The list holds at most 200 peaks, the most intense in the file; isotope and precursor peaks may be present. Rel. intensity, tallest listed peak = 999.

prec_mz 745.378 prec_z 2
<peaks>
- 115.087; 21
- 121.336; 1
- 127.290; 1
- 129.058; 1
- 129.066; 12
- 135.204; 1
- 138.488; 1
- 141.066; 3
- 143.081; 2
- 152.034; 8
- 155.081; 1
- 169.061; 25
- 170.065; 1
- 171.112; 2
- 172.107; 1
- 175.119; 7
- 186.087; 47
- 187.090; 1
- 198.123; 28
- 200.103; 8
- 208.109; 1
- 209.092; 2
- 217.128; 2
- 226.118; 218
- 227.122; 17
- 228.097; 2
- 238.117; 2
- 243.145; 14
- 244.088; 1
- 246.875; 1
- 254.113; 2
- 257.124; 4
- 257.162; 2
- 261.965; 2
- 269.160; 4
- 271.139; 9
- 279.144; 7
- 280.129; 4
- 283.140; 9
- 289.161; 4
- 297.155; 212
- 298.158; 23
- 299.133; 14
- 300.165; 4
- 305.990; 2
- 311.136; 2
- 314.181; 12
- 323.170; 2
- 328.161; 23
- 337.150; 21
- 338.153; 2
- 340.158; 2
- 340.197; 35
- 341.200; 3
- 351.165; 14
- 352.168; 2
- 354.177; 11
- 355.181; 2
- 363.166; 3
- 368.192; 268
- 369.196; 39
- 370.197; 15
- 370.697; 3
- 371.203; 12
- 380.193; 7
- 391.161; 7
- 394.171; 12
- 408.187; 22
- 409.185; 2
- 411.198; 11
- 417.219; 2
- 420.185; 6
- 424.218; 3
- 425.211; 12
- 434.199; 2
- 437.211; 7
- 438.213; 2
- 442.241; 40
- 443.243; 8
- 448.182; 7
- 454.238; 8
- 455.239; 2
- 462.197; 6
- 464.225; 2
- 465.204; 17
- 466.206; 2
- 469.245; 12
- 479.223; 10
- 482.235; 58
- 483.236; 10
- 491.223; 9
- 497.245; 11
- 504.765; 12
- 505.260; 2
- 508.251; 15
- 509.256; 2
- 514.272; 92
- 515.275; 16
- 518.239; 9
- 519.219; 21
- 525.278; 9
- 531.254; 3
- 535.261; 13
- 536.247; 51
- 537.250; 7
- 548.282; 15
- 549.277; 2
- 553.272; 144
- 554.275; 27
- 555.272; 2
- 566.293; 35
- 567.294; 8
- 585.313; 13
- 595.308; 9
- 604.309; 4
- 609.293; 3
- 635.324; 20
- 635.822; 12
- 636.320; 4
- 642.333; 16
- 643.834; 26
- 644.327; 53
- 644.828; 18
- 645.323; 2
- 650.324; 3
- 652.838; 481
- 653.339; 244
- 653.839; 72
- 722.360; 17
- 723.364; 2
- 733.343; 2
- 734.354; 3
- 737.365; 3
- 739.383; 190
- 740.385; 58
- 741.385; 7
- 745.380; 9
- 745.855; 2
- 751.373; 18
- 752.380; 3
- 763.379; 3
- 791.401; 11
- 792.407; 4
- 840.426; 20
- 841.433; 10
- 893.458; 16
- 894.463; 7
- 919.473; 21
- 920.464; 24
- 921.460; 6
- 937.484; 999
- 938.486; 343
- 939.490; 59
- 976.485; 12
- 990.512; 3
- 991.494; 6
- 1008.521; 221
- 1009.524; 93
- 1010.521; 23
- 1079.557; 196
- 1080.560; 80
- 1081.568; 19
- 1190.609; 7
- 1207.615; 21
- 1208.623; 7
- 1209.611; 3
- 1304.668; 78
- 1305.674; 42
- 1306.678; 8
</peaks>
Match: GQPQAAPTPGAPQNR - very high, 99%
Modifications: none
Chemical formula: C62H100N22O21
Theoretical neutral mass: 1488.7433 Da
Cleavages seen: 13 of 14
Protein: Splicing factor YJU2 (YJU2, Q9BW85)
Taxon: Homo sapiens
Stretches of unproven order: G1-Q2
Marked peaks: {"115.087": "int AA-CO", "129.066": "int GA", "143.081": "int AA", "155.081": "int PG", "169.061": "b2-NH3", "170.065": "b2-NH3 isotope", "172.107": "int QA-CO", "175.119": "y1", "186.087": "b2", "187.090": "b2 isotope", "198.123": "int QP-CO", "200.103": "int QA", "226.118": "int QP", "227.122": "int QP isotope", "271.139": "int QAA", "283.140": "b3", "289.161": "y2", "297.155": "int PQA", "298.158": "int PQA isotope", "323.170": "int PGAP", "354.177": "int QPQ", "355.181": "int QPQ isotope", "368.192": "int PQAA", "369.196": "int PQAA isotope", "370.197": "int PQAA 2nd isotope", "394.171": "b4-NH3", "411.198": "b4", "417.219": "y3", "424.218": "int PTPGA", "425.211": "int QPQA", "454.238": "a5", "455.239": "a5 isotope", "464.225": "b5-H2O", "465.204": "b5-NH3", "466.206": "b5-NH3 isotope", "469.245": "y9++", "482.235": "b5", "483.236": "b5 isotope", "497.245": "y4-NH3", "504.765": "y10++", "514.272": "y4", "515.275": "y4 isotope", "525.278": "a6", "535.261": "b6-H2O", "536.247": "b6-NH3", "537.250": "b6-NH3 isotope", "553.272": "b6", "554.275": "b6 isotope", "566.293": "int PQAAPT", "567.294": "int PQAAPT isotope", "585.313": "y5", "595.308": "y12-H2O++", "604.309": "y12++", "642.333": "y6", "643.834": "y13-H2O++", "644.327": "y13-NH3++", "644.828": "y13-NH3++ isotope", "650.324": "b7", "652.838": "y13++", "653.339": "y13++ isotope", "653.839": "y13++ 2nd isotope", "722.360": "y7-NH3", "723.364": "y7-NH3 isotope", "739.383": "y7", "740.385": "y7 isotope", "741.385": "y7 2nd isotope", "745.380": "precursor++", "751.373": "b8", "752.380": "b8 isotope", "840.426": "y8", "841.433": "y8 isotope", "919.473": "y9-H2O", "920.464": "y9-NH3", "921.460": "y9-NH3 isotope", "937.484": "y9", "938.486": "y9 isotope", "939.490": "y9 2nd isotope", "976.485": "b11", "990.512": "y10-H2O", "991.494": "y10-NH3", "1008.521": "y10", "1009.524": "y10 isotope", "1010.521": "y10 2nd isotope", "1079.557": "y11", "1080.560": "y11 isotope", "1081.568": "y11 2nd isotope", "1207.615": "y12", "1208.623": "y12 isotope", "1304.668": "y13", "1305.674": "y13 isotope", "1306.678": "y13 2nd isotope"}

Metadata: The biological material was derived from Homo sapiens. Fragmentation: HCD.